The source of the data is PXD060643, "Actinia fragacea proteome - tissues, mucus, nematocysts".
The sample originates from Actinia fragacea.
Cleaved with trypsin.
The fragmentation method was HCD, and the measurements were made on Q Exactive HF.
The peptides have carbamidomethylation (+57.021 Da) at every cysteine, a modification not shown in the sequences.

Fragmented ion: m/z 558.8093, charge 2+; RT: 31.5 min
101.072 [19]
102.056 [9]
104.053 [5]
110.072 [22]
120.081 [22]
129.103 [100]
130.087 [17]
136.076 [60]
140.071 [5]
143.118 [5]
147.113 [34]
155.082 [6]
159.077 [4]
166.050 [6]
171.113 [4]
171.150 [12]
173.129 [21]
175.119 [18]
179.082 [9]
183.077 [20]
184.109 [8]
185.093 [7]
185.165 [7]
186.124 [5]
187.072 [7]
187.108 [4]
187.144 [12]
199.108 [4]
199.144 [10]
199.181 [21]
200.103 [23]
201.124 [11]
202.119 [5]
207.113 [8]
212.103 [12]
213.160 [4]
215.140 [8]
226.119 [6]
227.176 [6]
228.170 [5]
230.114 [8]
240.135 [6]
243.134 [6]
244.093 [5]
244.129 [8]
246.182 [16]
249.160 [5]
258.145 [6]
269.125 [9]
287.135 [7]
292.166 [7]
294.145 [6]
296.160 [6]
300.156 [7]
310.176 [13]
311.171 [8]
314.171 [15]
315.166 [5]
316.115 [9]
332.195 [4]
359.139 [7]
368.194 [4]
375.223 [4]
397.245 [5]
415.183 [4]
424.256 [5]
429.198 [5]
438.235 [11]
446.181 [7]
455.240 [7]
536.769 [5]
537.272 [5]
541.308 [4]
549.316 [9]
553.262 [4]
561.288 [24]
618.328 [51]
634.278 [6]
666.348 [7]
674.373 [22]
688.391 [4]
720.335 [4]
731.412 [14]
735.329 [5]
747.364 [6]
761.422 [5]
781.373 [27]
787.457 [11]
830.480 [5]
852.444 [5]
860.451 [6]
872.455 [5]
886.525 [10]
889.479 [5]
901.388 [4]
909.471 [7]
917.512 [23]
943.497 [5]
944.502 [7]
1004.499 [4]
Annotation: 147.113 (y1); 618.328 (y5); 731.412 (y6); 830.480 (y7); 917.512 (y8); 200.103 (b2); 287.135 (b3); 129.103 (y1-18); 130.087 (y1-17); 183.077 (b2-17); 269.125 (b3-18); 368.194 (b4-18); 101.072 (immonium Q)
Candidate: AQSVIPCTIK
Probability correct: 99%
PTMs: only the fixed ones | Formula: C48H85N13O15S | Theoretical neutral mass: 1115.6009 Da | Share of listed intensity explained: 30% | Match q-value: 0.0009 | Protein: Replication protein A 32 kDa subunit-like (LOC116303746, A0A6P8ISI1) | Order taken from the database: A1-Q2, P6-I9